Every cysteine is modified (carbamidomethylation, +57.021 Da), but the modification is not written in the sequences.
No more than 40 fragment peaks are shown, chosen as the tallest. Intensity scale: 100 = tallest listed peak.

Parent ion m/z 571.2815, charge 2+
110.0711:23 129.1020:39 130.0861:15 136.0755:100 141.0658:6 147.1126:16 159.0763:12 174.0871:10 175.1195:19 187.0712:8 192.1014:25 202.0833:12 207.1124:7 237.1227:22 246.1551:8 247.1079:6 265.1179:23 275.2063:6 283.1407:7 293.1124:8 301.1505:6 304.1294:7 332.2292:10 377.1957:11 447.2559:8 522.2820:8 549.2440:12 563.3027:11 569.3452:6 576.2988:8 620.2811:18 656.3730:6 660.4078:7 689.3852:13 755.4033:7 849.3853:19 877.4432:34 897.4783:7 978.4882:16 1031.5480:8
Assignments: {"y1-H2O": 129.10, "y1-NH3": 130.09, "Y immonium": 136.08, "internal TG-H2O": 141.07, "y1": 147.11, "internal TG": 159.08, "a2": 237.12, "b2-H2O": 247.11, "b2": 265.12, "y2": 275.21, "internal DGK": 301.15, "b3-H2O": 304.13, "y3": 332.23, "y4": 447.26, "y5": 576.30, "y6": 689.39, "y8": 877.44, "y9": 978.49}
Candidates:
1) YTGMLEDGKK, very high, 99%
Molecular formula: C49H80N12O17S
Monoisotopic mass: 1140.5485 Da
Precursor mass error: -0.1 ppm
Explained intensity: 58%
Backbone bonds with an ion: 8 of 9
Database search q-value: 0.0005
Protein: Peptidyl-prolyl cis-trans isomerase FKBP1A (Fkbp1a, P26883)
Species: Mus musculus
Order taken from the database: G3-M4

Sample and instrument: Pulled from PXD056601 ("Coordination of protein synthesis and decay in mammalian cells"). Sampled organism(s): Mus musculus. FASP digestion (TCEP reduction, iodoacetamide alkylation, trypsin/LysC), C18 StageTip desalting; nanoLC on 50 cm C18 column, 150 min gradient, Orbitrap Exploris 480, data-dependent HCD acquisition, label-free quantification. The proteins underwent trypsin digestion. Peptides were fragmented with HCD and the spectra were recorded on Orbitrap Exploris 480.